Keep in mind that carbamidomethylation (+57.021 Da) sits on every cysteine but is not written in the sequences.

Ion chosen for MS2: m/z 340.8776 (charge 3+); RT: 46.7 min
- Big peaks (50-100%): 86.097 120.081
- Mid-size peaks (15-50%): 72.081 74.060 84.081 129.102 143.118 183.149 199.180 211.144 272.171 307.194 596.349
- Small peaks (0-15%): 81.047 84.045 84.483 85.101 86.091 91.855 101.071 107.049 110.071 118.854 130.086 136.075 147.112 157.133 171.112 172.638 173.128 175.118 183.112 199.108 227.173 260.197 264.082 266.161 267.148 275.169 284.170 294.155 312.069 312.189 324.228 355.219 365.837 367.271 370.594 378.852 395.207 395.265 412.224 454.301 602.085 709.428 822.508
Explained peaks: {"147.112": "y_1 +K", "74.060": "y_1^2", "284.170": "y_2 +H", "412.224": "y_3 +Q", "596.349": "y_5 +AI", "709.428": "y_6 +L", "355.219": "y_6^2", "822.508": "y_7 +L", "307.194": "y_8^3 +P", "199.108": "b_2 +TP", "312.189": "b_3 +L", "129.102": "y_1-18", "130.086": "y_1-17", "266.161": "y_2-18", "267.148": "y_2-17", "395.207": "y_3-17", "171.112": "a_2", "324.228": "internal-PLL", "395.265": "internal-PLLA", "84.045": "Q-17 immonium", "84.081": "K-17 immonium", "86.097": "L/I immonium", "101.071": "Q immonium", "110.071": "H immonium"}
Plausible peptides:
1. TPLLAIQHK, confident, 99%
PTMs: none | Monoisotopic mass: 1019.6128 Da | Precursor error: -1.8 ppm | Matched intensity: 53% | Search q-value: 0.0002 | Species: Saccharomyces cerevisiae | Precursor neutral mass: 1019.611 Da | Order not shown by the fragments: A5-I6

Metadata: The sample is from Saccharomyces cerevisiae. Conditions of this sample: strain: S288c (ATCC 204508); material: tryptic digest of whole cells with spiked-in protein digests; spike-in mixture: sample 1. Digestion of the proteins employed trypsin. Tandem mass spectra were obtained on Q Exactive by means of HCD fragmentation.